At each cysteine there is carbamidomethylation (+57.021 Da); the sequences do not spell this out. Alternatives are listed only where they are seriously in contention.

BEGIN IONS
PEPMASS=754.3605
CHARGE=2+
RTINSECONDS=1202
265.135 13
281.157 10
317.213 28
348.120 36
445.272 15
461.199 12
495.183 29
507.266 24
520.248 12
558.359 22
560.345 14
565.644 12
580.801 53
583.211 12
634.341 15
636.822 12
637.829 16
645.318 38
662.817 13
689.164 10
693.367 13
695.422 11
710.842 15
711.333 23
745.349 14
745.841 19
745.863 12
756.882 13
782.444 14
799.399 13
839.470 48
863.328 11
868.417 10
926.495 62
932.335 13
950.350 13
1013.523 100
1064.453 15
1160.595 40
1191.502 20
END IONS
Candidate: SMEFSSGSHLQGIK
Conf.: 99%
Mods: none; Chemical formula: C64H102N18O22S; Mass error: -4.8 ppm; Intensity explained: 70%; Bond coverage: 11 of 13; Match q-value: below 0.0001
Annotation: 317.21 [y3], 348.12 [b3], 445.27 [y4], 495.18 [b4], 507.27 [y10++], 558.36 [y5], 580.80 [y11++], 645.32 [y12++], 695.42 [y6], 710.84 [y13++], 745.35 [parent-H2O++], 745.84 [parent-NH3++], 782.44 [y7], 839.47 [y8], 926.50 [y9], 932.34 [b9-H2O], 950.35 [b9], 1013.52 [y10], 1160.60 [y11], 1191.50 [b11]

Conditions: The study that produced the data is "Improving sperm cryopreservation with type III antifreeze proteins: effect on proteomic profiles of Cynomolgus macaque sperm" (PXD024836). Recorded for this sample: organism: Macaca fascicularis; material: sperm. Proteolysis was carried out with trypsin. What were the spectra measured on? timsTOF Pro.